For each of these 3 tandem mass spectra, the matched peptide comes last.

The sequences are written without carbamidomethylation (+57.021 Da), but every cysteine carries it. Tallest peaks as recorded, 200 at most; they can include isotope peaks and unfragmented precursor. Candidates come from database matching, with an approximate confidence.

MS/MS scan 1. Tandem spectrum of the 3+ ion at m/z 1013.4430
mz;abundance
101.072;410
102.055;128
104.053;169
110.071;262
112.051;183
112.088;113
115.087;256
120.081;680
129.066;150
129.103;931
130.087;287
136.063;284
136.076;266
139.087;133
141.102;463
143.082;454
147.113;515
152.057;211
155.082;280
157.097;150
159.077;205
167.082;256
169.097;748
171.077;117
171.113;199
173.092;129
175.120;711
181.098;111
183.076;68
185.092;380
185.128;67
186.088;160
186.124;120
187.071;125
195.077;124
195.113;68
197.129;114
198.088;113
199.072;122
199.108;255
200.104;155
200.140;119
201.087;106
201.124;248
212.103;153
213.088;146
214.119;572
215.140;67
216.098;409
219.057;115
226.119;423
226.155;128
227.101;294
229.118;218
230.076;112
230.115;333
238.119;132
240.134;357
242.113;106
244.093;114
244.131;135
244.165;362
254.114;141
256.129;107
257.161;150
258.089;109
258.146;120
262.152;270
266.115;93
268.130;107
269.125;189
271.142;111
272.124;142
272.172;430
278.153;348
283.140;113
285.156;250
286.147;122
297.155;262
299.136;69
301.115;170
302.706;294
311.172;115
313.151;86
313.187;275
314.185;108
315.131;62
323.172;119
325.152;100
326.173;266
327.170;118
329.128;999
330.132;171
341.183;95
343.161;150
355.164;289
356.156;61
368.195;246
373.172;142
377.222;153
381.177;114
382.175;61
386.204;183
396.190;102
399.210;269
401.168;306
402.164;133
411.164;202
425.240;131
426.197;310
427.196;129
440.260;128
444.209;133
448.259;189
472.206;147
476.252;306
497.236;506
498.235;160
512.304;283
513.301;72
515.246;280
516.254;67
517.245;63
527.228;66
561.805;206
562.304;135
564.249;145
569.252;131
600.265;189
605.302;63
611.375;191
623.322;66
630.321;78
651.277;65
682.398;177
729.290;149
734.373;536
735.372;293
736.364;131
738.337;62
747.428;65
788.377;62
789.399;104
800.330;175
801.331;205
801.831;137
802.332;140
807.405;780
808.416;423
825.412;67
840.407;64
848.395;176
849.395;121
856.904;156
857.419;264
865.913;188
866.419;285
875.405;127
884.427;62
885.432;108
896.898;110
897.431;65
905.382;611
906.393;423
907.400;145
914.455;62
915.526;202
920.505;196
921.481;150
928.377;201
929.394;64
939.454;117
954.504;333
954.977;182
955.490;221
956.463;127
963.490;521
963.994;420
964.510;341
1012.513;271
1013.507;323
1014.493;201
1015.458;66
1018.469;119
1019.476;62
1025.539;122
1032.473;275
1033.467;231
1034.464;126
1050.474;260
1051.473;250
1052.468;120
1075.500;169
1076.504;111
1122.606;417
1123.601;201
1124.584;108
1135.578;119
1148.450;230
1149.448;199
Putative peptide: CPAPTSDAQSSQADNATTSQLPSFYS[Phospho]PK via the M+2 peak
Confidence: 0.85
Competing matches: something else, probability 0.15
Annotated peaks: 147.113 (y1), 244.165 (y2), 411.164 (y3), 905.382 (y7), 1018.469 (y8), 258.089 (b2), 329.128 (b3), 527.228 (b5), 729.290 (b7), 800.330 (b8), 928.377 (b9), 129.103 (y1-H2O), 130.087 (y1-NH3), 226.155 (y2-H2O), 313.187 (y3-H3PO4), 157.097 (y3-H3PO4^2), 476.252 (y4-H3PO4), 623.322 (y5-H3PO4), 807.405 (y7-H3PO4), 1135.578 (y10-H3PO4), 301.115 (internal ADN), 315.131 (internal DAQ), 401.168 (internal PTSD), 402.164 (internal SDAQ), 472.206 (internal PTSDA), 600.265 (internal PTSDAQ), 101.072 (Imm-Q), 120.081 (Imm-F), 136.076 (Imm-Y), 330.132 (b3 M+1), 801.331 (b8 M+1), 802.332 (b8 M+2), 906.393 (y7 M+1), 907.400 (y7 M+2), 1019.476 (y8 M+1)

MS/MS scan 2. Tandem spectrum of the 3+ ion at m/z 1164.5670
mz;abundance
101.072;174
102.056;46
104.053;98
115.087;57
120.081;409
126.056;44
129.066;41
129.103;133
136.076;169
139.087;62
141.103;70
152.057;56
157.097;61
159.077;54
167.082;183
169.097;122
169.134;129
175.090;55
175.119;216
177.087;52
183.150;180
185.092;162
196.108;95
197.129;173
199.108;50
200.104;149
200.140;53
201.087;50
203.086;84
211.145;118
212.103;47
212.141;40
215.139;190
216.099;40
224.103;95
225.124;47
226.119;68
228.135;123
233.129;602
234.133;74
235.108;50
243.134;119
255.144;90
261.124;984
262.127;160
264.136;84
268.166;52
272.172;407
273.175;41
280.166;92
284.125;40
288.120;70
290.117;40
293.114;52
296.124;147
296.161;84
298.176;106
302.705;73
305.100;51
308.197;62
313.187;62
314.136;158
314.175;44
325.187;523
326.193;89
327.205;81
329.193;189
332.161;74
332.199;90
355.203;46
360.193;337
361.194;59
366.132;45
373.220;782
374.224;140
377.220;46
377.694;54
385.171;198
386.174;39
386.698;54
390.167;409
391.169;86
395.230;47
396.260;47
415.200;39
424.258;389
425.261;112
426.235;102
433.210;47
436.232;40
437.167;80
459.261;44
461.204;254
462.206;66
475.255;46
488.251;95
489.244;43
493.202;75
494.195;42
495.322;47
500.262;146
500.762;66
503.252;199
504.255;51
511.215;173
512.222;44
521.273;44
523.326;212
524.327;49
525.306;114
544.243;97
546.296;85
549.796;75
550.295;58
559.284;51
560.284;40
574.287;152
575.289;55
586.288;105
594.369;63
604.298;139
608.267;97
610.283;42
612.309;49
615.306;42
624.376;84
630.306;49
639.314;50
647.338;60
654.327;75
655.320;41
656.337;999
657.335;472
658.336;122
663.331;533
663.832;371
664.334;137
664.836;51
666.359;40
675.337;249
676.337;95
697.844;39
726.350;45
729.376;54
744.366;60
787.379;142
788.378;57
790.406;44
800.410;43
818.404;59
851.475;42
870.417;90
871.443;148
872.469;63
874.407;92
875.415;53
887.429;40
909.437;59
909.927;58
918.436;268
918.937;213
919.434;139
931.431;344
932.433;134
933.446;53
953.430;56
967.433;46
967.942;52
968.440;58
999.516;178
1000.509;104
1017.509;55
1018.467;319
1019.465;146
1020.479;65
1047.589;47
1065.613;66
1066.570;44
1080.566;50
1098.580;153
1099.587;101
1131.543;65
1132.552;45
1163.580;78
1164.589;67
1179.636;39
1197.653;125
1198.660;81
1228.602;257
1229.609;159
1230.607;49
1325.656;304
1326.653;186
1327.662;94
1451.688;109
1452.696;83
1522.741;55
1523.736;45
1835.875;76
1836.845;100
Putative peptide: APYEITPVQVVPYVPSEAGS[Phospho]PPLSGSMPADTPR via the M+2 peak
Confidence: 0.95
Competing matches: none found
Annotated peaks: 175.119 (y1), 272.172 (y2), 373.220 (y3), 488.251 (y4), 559.284 (y5), 656.337 (y6), 787.379 (y7), 874.407 (y8), 931.431 (y9), 1018.467 (y10), 1131.543 (y11), 1228.602 (y12), 1325.656 (y13), 663.331 (y13^2), 169.097 (b2), 332.161 (b3), 461.204 (b4), 574.287 (b5), 675.337 (b6), 999.516 (b9), 1098.580 (b10), 1197.653 (b11), 255.144 (y2-NH3), 639.314 (y6-NH3), 654.327 (y13-H2O^2), 697.844 (y14-H3PO4^2), 1451.688 (y15-H3PO4), 726.350 (y15-H3PO4^2), 1522.741 (y16-H3PO4), 1835.875 (y19-H3PO4), 918.436 (y19-H3PO4^2), 1080.566 (b10-H2O), 1179.636 (b11-H2O), 141.103 (a2), 433.210 (a4), 546.296 (a5), 647.338 (a6), 129.066 (internal AG), 157.097 (internal PS-CO), 167.082 (internal PS-H2O), 169.134 (internal PV-CO), 183.150 (internal PL-CO), 185.092 (internal PS), 197.129 (internal PV), 199.108 (internal TP), 200.140 (internal VQ-CO), 201.087 (internal EA), 211.145 (internal PL), 215.139 (internal IT), 225.124 (internal EI-H2O), 228.135 (internal VQ), 233.129 (internal PY-CO), 243.134 (internal EI), 261.124 (internal PY), 280.166 (internal TPV-H2O), 284.125 (internal PAD), 288.120 (internal SEA), 293.114 (internal YE), 296.124 (internal PSE-H2O), 298.176 (internal TPV), 308.197 (internal PPL), 314.136 (internal PSE), 325.187 (internal PVQ), 327.205 (internal VQV), 360.193 (internal VPY), 385.171 (internal PSEA), 390.167 (internal PYE), 395.230 (internal PPLS), 424.258 (internal PVQV), 426.235 (internal TPVQ), 459.261 (internal VVPY), 503.252 (internal PYEI), 523.326 (internal PVQVV), 604.298 (internal PYEIT), 101.072 (Imm-Q), 102.056 (Imm-E), 104.053 (Imm-M), 136.076 (Imm-Y), 234.133 (internal PY-CO M+1), 262.127 (internal PY M+1), 273.175 (y2 M+1), 326.193 (internal PVQ M+1), 361.194 (internal VPY M+1), 374.224 (y3 M+1), 386.174 (internal PSEA M+1), 391.169 (internal PYE M+1), 425.261 (internal PVQV M+1), 462.206 (b4 M+1), 504.255 (internal PYEI M+1), 524.327 (internal PVQVV M+1), 560.284 (y5 M+1), 575.289 (b5 M+1), 657.335 (y6 M+1), 658.336 (y6 M+2), 663.832 (y13^2 M+1), 664.334 (y13^2 M+2), 664.836 (y13^2 M+3), 676.337 (b6 M+1), 788.378 (y7 M+1), 875.415 (y8 M+1), 918.937 (y19-H3PO4^2 M+1), 919.434 (y19-H3PO4^2 M+2), 932.433 (y9 M+1), 1019.465 (y10 M+1), 1099.587 (b10 M+1), 1132.552 (y11 M+1), 1198.660 (b11 M+1), 1229.609 (y12 M+1), 1230.607 (y12 M+2), 1326.653 (y13 M+1), 1327.662 (y13 M+2), 1452.696 (y15-H3PO4 M+1), 1523.736 (y16-H3PO4 M+1)

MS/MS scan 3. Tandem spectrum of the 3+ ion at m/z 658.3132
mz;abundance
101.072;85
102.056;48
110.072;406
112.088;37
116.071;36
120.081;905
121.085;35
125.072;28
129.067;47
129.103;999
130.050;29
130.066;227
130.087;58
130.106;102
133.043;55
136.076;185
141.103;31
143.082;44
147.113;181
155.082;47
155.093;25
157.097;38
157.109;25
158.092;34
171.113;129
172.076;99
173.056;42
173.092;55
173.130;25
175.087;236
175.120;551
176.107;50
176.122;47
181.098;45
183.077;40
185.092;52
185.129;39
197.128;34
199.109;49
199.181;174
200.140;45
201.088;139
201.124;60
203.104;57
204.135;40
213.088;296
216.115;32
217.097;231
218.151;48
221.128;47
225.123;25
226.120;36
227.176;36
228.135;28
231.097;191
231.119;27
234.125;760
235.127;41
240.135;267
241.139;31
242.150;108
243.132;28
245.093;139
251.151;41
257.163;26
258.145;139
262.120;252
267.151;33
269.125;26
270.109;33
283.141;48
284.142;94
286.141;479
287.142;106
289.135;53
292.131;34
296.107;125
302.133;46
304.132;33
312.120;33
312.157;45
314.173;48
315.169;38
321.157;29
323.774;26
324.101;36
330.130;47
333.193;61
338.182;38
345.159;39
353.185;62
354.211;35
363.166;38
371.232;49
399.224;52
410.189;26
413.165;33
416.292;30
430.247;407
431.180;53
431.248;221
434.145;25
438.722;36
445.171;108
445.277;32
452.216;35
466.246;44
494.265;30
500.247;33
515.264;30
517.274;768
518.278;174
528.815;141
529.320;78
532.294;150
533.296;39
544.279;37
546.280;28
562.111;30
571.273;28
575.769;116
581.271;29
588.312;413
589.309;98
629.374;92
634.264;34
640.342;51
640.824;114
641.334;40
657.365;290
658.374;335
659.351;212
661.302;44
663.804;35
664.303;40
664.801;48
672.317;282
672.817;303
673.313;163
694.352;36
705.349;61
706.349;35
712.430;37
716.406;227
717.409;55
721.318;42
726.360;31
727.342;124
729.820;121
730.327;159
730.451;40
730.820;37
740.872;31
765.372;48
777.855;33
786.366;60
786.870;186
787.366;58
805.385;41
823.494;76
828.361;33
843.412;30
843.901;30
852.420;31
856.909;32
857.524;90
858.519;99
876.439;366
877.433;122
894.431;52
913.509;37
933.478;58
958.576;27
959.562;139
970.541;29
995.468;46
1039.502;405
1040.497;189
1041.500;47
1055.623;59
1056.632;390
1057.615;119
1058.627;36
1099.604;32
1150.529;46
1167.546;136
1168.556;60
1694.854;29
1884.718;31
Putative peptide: NFTEAELQYCKAPSTGR via the M+1 peak
Confidence: 0.99
Competing matches: none found
Annotated peaks: 175.120 (y1), 333.193 (y3), 517.274 (y5), 588.312 (y6), 716.406 (y7), 876.439 (y8), 438.722 (y8^2), 1039.502 (y9), 640.824 (y11^2), 705.349 (y12^2), 740.872 (y13^2), 262.120 (b2), 363.166 (b3), 805.385 (b7), 157.109 (y1-H2O), 158.092 (y1-NH3), 500.247 (y5-NH3), 1150.529 (y10-NH3), 575.769 (y10-NH3^2), 245.093 (b2-NH3), 345.159 (b3-H2O), 234.125 (a2), 286.141 (internal PST), 302.133 (internal TEA), 312.120 (internal EAE-H2O), 314.173 (internal AEL), 330.130 (internal EAE), 431.180 (internal TEAE), 101.072 (Imm-Q), 102.056 (Imm-E), 112.088 (Imm-R-NH3), 120.081 (Imm-F), 133.043 (Imm-C(cam)), 136.076 (Imm-Y), 121.085 (Imm-F M+1), 176.122 (y1 M+1), 235.127 (a2 M+1), 287.142 (internal PST M+1), 518.278 (y5 M+1), 717.409 (y7 M+1), 1040.497 (y9 M+1), 1041.500 (y9 M+2)

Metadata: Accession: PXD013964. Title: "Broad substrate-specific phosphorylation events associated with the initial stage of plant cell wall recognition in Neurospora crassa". This one is from Neurospora crassa. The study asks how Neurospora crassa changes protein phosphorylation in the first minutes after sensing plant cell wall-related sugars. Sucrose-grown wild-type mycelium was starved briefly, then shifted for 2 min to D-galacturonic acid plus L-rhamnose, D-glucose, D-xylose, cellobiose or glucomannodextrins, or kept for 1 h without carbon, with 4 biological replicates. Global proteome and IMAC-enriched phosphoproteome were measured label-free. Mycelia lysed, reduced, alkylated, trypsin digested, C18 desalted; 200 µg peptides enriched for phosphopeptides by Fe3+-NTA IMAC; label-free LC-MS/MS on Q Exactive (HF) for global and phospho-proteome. Digest: trypsin.